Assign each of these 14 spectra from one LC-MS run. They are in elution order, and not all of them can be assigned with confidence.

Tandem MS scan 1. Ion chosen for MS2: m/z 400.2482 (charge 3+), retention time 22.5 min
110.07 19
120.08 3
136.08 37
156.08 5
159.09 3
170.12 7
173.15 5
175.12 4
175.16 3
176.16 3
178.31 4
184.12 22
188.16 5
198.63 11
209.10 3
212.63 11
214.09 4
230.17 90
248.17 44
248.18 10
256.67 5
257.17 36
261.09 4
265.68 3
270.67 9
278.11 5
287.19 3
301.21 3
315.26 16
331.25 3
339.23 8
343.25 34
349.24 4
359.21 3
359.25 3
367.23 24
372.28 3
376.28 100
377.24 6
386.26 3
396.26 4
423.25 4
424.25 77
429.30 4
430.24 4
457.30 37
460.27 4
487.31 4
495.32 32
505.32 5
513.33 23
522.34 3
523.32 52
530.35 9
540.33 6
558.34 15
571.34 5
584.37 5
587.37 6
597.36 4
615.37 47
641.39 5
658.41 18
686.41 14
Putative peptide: (tmt)-INTGAHK(tmt)
Match confidence: secure, 99%
Molecular formula: C47[13C]8H93N13[15N]2O14; Error: -0.6 ppm
Marked peaks:
- imm(H), 110.07
- intact tag, 230.17
- y2^2, 257.17
- a1, 315.26
- b1, 343.25
- y1-NH3, 359.25
- y1, 376.28
- a2, 429.30
- b2, 457.30
- y2-H2O, 495.32
- y2, 513.33
- a3, 530.35
- b3-H2O, 540.33
- b3, 558.34
- y3, 584.37
- a4, 587.37
- b4-H2O, 597.36
- b4, 615.37
- y4, 641.39
- a5, 658.41
- b5, 686.41

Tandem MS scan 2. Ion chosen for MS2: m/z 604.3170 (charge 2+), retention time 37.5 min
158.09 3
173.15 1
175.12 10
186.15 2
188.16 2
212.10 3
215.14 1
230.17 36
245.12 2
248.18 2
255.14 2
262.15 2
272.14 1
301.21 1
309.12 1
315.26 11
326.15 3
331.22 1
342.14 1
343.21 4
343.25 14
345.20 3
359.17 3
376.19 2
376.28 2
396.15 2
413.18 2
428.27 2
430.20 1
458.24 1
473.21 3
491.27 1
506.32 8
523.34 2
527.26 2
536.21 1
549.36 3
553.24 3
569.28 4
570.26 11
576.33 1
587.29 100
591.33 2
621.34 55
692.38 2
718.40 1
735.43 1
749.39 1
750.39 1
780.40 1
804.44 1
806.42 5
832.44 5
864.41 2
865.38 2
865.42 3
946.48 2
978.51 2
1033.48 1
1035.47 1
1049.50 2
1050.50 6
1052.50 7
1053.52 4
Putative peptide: (tmt)-IYDPNNSR
Match confidence: secure, 99%
Molecular formula: C49[13C]4H83N14[15N]O17; Error: -0.1 ppm
Marked peaks:
- y1-NH3, 158.09
- y1, 175.12
- int(PN), 212.10
- intact tag, 230.17
- y2-NH3, 245.12
- y2, 262.15
- a1, 315.26
- int(PNN), 326.15
- b1, 343.25
- y3-NH3, 359.17
- y3, 376.19
- int(PNNS), 413.18
- y4-NH3, 473.21
- b2, 506.32
- y5-H2O, 569.28
- y5-NH3, 570.26
- y5, 587.29
- b3, 621.34
- b4, 718.40
- a5, 804.44
- b5, 832.44
- y7, 865.38
- b6, 946.48

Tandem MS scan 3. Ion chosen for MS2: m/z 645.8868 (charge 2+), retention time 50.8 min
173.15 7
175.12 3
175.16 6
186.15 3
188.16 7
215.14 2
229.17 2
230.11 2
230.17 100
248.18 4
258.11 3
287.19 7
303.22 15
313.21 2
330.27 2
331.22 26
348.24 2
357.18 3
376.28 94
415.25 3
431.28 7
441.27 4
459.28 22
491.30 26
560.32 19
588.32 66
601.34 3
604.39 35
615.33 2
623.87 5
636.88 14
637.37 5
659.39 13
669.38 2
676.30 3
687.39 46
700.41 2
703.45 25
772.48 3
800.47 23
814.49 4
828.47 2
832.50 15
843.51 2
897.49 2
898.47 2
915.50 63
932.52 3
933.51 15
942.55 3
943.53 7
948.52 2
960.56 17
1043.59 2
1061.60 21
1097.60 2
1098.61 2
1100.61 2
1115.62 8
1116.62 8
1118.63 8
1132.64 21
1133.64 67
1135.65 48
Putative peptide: (tmt)-TQEVLDK(tmt)
Match confidence: secure, 99%
Molecular formula: C51[13C]8H101N11[15N]2O18; Error: -0.5 ppm
Marked peaks:
- int(QE-CO), 230.11
- intact tag, 230.17
- int(QE), 258.11
- a1, 303.22
- b1, 331.22
- int(QEV), 357.18
- y1, 376.28
- a2, 431.28
- b2-H2O, 441.27
- b2, 459.28
- y2, 491.30
- a3, 560.32
- b3, 588.32
- y3, 604.39
- precursor-H2O^2, 636.88
- precursor-NH3^2, 637.37
- a4, 659.39
- b4-H2O, 669.38
- b4, 687.39
- y4, 703.45
- a5, 772.48
- b5, 800.47
- y5-H2O, 814.49
- y5, 832.50
- b6-H2O, 897.49
- b6-NH3, 898.47
- b6, 915.50
- y6-H2O, 942.55
- y6-NH3, 943.53
- y6, 960.56

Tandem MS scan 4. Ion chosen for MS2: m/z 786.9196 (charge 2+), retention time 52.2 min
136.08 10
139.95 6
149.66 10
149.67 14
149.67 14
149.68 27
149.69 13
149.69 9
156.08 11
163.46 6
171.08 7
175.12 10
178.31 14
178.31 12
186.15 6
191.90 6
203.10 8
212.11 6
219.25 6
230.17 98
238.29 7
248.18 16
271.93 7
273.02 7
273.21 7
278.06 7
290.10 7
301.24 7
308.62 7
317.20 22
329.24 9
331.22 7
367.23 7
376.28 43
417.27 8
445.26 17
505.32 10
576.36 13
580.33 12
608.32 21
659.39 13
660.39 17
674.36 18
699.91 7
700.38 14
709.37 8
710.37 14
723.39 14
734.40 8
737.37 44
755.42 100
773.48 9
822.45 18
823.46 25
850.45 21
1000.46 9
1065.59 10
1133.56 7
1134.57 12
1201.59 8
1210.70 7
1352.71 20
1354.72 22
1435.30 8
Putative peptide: (tmt)-SQYEIM(ox)AEK(tmt)
Match confidence: secure, 99%
Molecular formula: C63[13C]8H115N13[15N]2O22S; Error: -1.6 ppm
Marked peaks:
- imm(Y), 136.08
- intact tag, 230.17
- b1, 317.20
- y1, 376.28
- a2, 417.27
- b2, 445.26
- y2, 505.32
- y3, 576.36
- a3, 580.33
- b3, 608.32
- y4-CH4SO, 659.39
- a4, 709.37
- y4, 723.39
- b4, 737.37
- a5, 822.45
- b5, 850.45
- b8-CH4SO, 1133.56

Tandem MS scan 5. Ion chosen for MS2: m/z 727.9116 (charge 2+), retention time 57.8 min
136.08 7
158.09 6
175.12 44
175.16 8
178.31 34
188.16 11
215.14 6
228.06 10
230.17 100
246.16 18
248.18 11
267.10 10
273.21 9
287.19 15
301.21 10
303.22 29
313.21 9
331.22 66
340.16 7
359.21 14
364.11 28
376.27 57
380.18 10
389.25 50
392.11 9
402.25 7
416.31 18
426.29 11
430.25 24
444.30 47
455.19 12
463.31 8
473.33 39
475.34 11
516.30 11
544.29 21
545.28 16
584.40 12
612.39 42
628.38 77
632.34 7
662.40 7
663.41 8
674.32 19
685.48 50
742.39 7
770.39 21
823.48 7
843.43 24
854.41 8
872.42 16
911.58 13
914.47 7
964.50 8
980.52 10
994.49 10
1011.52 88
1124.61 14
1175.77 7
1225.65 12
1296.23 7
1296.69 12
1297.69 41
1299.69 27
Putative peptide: (tmt)-TLPAPNQDTLR
Match confidence: secure, 99%
Molecular formula: C60[13C]4H108N17[15N]O20; Error: -0.4 ppm
Marked peaks:
- y1-NH3, 158.09
- y1, 175.12
- intact tag, 230.17
- a1, 303.22
- b1, 331.22
- int(PNQ), 340.16
- y3, 389.25
- a2, 416.31
- b2-H2O, 426.29
- b2, 444.30
- int(PNQD), 455.19
- a4, 584.40
- b4, 612.39
- y5, 632.34
- b6, 823.48
- y7, 843.43
- y8, 914.47
- y9-NH3, 994.49
- y9, 1011.52
- y10, 1124.61

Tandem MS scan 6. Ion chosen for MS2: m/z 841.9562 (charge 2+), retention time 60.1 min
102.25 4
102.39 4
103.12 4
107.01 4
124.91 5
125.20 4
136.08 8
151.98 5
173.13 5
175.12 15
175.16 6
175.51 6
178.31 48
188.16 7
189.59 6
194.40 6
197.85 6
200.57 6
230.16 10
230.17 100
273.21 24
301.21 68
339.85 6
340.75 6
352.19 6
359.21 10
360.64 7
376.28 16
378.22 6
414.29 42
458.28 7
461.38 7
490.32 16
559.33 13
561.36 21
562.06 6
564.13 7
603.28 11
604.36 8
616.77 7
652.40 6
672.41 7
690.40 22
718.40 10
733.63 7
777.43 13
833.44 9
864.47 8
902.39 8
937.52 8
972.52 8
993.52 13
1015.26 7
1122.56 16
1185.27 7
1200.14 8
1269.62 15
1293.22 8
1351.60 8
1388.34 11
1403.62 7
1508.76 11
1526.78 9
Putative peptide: (tmt)-ALFESSTNNNK(tmt)
Match confidence: secure, 99%
Molecular formula: C67[13C]8H121N17[15N]2O24; Error: -3.7 ppm
Marked peaks:
- intact tag, 230.17
- a1, 273.21
- b1, 301.21
- y1, 376.28
- b2, 414.29
- y2, 490.32
- b3, 561.36
- y3, 604.36
- b4, 690.40
- y4, 718.40
- b5, 777.43
- precursor-NH3^2, 833.44
- b6, 864.47
- y7, 993.52
- y8, 1122.56
- y9, 1269.62

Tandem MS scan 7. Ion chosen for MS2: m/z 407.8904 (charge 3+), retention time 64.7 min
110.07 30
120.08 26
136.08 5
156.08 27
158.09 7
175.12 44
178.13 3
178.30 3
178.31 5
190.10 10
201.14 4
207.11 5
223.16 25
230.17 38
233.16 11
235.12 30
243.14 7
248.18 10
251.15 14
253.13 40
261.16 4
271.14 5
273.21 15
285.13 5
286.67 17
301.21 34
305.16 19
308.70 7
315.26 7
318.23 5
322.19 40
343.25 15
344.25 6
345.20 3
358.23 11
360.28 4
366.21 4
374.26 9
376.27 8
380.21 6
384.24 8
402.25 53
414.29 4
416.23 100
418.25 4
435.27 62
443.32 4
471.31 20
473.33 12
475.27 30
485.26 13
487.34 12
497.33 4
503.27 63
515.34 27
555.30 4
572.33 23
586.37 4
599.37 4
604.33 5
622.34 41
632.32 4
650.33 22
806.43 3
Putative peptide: (tmt)-ADSFHIFR
Match confidence: secure, 99%
Molecular formula: C54[13C]4H85N14[15N]O14; Error: -0.9 ppm
Marked peaks:
- imm(H), 110.07
- imm(F), 120.08
- y1-NH3, 158.09
- y1, 175.12
- int(HI-CO), 223.16
- intact tag, 230.17
- int(IF-CO), 233.16
- int(HI), 251.15
- int(IF), 261.16
- a1, 273.21
- int(FH), 285.13
- y4^2, 286.67
- b1, 301.21
- y2-NH3, 305.16
- y2, 322.19
- b2, 416.23
- y3-NH3, 418.25
- y3, 435.27
- a3, 475.27
- b3-H2O, 485.26
- b3, 503.27
- y4-NH3, 555.30
- y4, 572.33
- a4, 622.34
- b4-H2O, 632.32
- b4, 650.33
- y6, 806.43

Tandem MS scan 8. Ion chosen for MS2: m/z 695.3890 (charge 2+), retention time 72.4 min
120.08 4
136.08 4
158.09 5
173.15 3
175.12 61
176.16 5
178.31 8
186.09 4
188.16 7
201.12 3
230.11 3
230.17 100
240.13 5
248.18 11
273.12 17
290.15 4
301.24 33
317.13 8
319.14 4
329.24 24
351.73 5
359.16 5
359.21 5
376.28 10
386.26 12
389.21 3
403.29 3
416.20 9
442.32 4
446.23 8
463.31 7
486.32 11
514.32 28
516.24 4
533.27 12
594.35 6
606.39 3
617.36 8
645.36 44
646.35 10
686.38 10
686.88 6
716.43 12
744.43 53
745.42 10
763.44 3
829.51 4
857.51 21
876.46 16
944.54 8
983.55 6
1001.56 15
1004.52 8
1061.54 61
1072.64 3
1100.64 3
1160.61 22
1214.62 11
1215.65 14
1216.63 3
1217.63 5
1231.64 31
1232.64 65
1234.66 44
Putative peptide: (tmt)-VGQMVISGVDR
Match confidence: secure, 99%
Molecular formula: C56[13C]4H105N16[15N]O18S; Error: -1.0 ppm
Marked peaks:
- y1-NH3, 158.09
- y1, 175.12
- int(GQ), 186.09
- int(IS), 201.12
- intact tag, 230.17
- y2-NH3, 273.12
- y2, 290.15
- a1, 301.24
- int(GQM), 317.13
- b1, 329.24
- int(SGVD), 359.16
- b2, 386.26
- y3, 389.21
- int(GQMV), 416.20
- y4, 446.23
- a3, 486.32
- b3, 514.32
- y5-NH3, 516.24
- y5, 533.27
- a4, 617.36
- b4, 645.36
- y6, 646.35
- precursor-H2O^2, 686.38
- precursor-NH3^2, 686.88
- a5, 716.43
- b5, 744.43
- y7, 745.42
- a6, 829.51
- b6, 857.51
- y8, 876.46
- b7, 944.54
- b8-H2O, 983.55
- b8, 1001.56
- y9, 1004.52
- y10, 1061.54
- a9, 1072.64
- b9, 1100.64
- b10, 1215.65

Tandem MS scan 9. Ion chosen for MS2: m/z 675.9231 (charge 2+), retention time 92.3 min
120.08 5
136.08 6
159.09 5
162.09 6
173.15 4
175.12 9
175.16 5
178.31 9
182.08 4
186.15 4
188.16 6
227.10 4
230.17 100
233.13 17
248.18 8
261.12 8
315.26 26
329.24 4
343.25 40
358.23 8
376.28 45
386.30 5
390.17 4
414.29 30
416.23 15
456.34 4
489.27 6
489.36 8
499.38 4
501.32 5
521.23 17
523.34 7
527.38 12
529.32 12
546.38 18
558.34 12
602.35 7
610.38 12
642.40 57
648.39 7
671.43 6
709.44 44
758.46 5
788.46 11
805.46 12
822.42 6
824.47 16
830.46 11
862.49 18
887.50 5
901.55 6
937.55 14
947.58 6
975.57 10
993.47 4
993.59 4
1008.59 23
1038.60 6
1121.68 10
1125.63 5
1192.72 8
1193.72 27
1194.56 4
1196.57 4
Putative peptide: (tmt)-LALDYGIK(tmt)
Match confidence: favoured, 65%
Could also be: (tmt)-LAIDYGIK(tmt) - outside chance, 30%
Marked peaks, assuming the first:
- imm(Y), 136.08
- intact tag, 230.17
- a1, 315.26
- b1, 343.25
- y1, 376.28
- a2, 386.30
- b2, 414.29
- y2, 489.36
- a3, 499.38
- b3, 527.38
- y3, 546.38
- b4, 642.40
- y4, 709.44
- b5, 805.46
- y5, 824.47
- b6, 862.49
- y6, 937.55
- a7, 947.58
- b7, 975.57
- y7, 1008.59

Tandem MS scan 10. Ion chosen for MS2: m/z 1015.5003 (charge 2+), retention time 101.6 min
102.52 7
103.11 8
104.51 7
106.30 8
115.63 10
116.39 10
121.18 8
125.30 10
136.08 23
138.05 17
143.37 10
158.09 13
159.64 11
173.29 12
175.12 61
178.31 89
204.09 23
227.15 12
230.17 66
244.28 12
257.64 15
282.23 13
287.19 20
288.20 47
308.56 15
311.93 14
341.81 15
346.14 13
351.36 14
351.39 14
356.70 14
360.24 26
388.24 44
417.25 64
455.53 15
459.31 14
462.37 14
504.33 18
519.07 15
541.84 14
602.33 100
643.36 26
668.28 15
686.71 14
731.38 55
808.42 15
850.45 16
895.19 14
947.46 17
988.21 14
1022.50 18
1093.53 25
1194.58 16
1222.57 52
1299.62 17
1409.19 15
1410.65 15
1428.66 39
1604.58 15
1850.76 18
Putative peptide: (tmt)-GTVDEFSGAEYIDELR
Match confidence: secure, 99%
Molecular formula: C86[13C]4H137N20[15N]O32; Error: +0.9 ppm
Marked peaks:
- imm(Y), 136.08
- y1-NH3, 158.09
- y1, 175.12
- intact tag, 230.17
- b1, 287.19
- y2, 288.20
- a2, 360.24
- b2, 388.24
- y3, 417.25
- a3, 459.31
- b4, 602.33
- b5, 731.38
- y6, 808.42
- b7-H2O, 947.46
- b8, 1022.50
- b9, 1093.53
- a10, 1194.58
- b10, 1222.57
- y11, 1299.62
- y12-H2O, 1410.65
- y12, 1428.66

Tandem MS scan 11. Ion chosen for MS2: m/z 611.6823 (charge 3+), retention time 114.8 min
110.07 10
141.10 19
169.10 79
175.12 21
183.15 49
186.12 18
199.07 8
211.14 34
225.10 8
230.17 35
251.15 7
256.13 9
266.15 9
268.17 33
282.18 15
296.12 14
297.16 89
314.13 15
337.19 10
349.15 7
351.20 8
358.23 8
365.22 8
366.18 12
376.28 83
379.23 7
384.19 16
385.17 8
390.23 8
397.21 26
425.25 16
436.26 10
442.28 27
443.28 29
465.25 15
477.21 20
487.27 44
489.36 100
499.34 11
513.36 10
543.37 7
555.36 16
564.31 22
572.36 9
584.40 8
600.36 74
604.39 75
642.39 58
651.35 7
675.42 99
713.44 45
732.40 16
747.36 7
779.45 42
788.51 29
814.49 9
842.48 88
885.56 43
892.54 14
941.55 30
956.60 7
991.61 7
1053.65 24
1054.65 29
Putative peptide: (ac)-SSPAQPAVPAPLADLK(tmt)
Match confidence: secure, 99%
Molecular formula: C80[13C]4H138N19[15N]O25; Error: +0.2 ppm
Marked peaks:
- b2-H2O, 199.07
- intact tag, 230.17
- int(SPA), 256.13
- int(PAP), 266.15
- int(PAV), 268.17
- int(APL), 282.18
- b3-H2O, 296.12
- int(PAQ), 297.16
- b3, 314.13
- int(PAVP), 365.22
- y1, 376.28
- int(PAPL), 379.23
- int(SPAQ), 384.19
- b4, 385.17
- int(PLAD), 397.21
- int(PAVPA), 436.26
- y6^2, 443.28
- int(PAQPA), 465.25
- y2, 489.36
- int(PAQPAV), 564.31
- y3, 604.39
- y4, 675.42
- y5, 788.51
- y6, 885.56
- y7, 956.60
- y8, 1053.65
- y8 13C, 1054.65

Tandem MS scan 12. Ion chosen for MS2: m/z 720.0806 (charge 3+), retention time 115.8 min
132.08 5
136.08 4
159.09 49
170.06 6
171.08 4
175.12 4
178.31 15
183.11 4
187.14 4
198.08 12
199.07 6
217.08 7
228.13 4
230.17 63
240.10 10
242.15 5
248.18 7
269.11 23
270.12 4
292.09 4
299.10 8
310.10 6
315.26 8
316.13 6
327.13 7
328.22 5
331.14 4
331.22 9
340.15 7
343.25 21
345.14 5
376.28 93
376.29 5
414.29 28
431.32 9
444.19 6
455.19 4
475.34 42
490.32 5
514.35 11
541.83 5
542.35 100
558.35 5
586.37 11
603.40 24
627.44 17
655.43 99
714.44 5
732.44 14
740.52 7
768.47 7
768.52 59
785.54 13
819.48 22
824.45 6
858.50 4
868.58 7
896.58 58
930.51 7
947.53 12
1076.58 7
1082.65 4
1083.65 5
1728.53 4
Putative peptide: (tmt)-IAQLLQWEQSEQVK(tmt)
Match confidence: secure, 99%
Molecular formula: C92[13C]8H162N22[15N]2O28; Error: +0.0 ppm
Marked peaks:
- imm(W), 159.09
- int(SE-H2O), 199.07
- int(SE), 217.08
- int(QV), 228.13
- intact tag, 230.17
- int(QL), 242.15
- a1, 315.26
- int(WE), 316.13
- int(EQS-H2O), 327.13
- b1, 343.25
- int(EQS), 345.14
- y1, 376.28
- b2, 414.29
- int(QWE), 444.19
- y2, 475.34
- a3, 514.35
- b3, 542.35
- y3-NH3, 586.37
- y3, 603.40
- a4, 627.44
- b4, 655.43
- y4-H2O, 714.44
- y4, 732.44
- a5, 740.52
- b5, 768.52
- y5, 819.48
- a6, 868.58
- b6, 896.58
- y6-NH3, 930.51
- y6, 947.53
- y7, 1076.58
- b7, 1082.65
- b7 13C, 1083.65

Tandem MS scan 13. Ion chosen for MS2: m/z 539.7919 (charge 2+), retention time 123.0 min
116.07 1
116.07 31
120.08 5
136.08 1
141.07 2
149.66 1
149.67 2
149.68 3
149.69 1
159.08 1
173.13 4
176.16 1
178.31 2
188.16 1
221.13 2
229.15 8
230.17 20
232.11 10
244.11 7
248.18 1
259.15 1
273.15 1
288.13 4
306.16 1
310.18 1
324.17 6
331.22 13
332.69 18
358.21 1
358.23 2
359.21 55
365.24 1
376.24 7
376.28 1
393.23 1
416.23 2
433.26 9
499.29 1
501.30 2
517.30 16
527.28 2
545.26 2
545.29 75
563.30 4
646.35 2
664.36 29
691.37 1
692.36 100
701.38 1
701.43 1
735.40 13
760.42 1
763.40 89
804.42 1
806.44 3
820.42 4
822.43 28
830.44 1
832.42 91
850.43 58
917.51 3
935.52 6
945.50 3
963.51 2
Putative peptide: (tmt)-EWFASLP
Match confidence: secure, 99%
Molecular formula: C50[13C]4H76N9[15N]O13; Error: -0.5 ppm
Marked peaks:
- y1, 116.07
- imm(F), 120.08
- int(AS-H2O), 141.07
- int(AS), 159.08
- y2, 229.15
- intact tag, 230.17
- a1, 331.22
- b1, 359.21
- a2, 517.30
- b2-H2O, 527.28
- b2, 545.29
- a3, 664.36
- b3, 692.36
- a4, 735.40
- b4, 763.40
- a5, 822.43
- b5-H2O, 832.42
- b5, 850.43
- a6, 935.52
- b6-H2O, 945.50
- b6, 963.51

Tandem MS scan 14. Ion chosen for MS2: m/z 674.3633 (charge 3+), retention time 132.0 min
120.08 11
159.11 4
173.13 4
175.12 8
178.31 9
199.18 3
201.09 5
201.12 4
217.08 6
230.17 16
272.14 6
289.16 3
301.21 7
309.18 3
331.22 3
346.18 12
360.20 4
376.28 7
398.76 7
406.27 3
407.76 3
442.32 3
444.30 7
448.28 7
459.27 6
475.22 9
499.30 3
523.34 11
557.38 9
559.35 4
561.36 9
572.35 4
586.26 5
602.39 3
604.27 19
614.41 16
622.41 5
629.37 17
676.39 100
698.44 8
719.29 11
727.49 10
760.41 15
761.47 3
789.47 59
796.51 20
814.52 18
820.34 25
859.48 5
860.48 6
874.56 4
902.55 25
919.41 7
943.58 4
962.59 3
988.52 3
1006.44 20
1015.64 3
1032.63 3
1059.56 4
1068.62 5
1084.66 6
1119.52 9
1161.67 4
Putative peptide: (tmt)-AFLDLLLSVTDEEGNR
Match confidence: secure, 99%
Molecular formula: C86[13C]4H146N21[15N]O30; Error: +0.0 ppm
Marked peaks:
- imm(F), 120.08
- int(LS-CO), 173.13
- y1, 175.12
- int(LS), 201.12
- int(TD), 217.08
- intact tag, 230.17
- y2-NH3, 272.14
- y2, 289.16
- b1, 301.21
- y3, 346.18
- b2, 448.28
- y4, 475.22
- b3, 561.36
- y5-H2O, 586.26
- y5, 604.27
- b4, 676.39
- y6, 719.29
- a5, 761.47
- b5, 789.47
- y7, 820.34
- a6, 874.56
- b6, 902.55
- y8, 919.41
- y9, 1006.44
- b7, 1015.64
- b8-H2O, 1084.66
- y10, 1119.52

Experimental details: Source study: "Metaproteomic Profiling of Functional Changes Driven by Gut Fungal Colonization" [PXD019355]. Source organism: Mus musculus. Sample conditions: material: jejunal tissue. Peptides were generated by digestion with trypsin. The instrument in this experiment was Orbitrap Fusion Lumos; ions were fragmented by HCD.